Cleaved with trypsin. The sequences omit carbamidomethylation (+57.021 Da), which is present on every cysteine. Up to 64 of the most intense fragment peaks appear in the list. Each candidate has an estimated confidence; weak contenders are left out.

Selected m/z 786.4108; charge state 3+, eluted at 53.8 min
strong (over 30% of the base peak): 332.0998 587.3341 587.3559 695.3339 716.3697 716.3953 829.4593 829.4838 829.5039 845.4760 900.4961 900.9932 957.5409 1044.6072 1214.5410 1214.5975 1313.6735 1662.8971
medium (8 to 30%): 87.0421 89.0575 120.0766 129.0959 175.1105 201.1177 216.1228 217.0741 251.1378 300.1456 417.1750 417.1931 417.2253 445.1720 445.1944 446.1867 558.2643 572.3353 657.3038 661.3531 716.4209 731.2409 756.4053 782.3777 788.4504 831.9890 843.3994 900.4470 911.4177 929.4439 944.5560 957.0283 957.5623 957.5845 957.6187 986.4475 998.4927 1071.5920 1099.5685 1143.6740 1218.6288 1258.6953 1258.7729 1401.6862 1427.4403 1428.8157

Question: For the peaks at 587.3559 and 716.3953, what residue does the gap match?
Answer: The gap is 129.0394, which matches glutamate (E), residue mass 129.0426.

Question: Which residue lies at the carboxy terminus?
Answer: Residue: arginine (R).

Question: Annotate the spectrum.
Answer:
ion	m/z
y5	587.36
y6 +E	716.40
y7 +I	829.48
y8 +K	957.56
y9 +S	1044.61
y10 +V	1143.67
y10(2+)	572.34
y11 +D	1258.70
y13 +GI	1428.82
y14(2+) +F	788.45
y15 +S	1662.90
y16(2+) +H	900.50
y17(2+) +I	957.03
b4	445.19
b6 +IH	695.33
b7 +S	782.38
b8 +F	929.44
b9 +G	986.45
b8-H2O	911.42
y16(2+) iso1	900.99

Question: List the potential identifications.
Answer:
#1 SEDIIHSFGIDVSKIEAVIER (prob. 99%)

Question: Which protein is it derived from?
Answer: Neuraminyllactose-binding hemagglutinin (F7209_04340, A0ABD6HTK0, Helicobacter pylori), residues 162 to 182.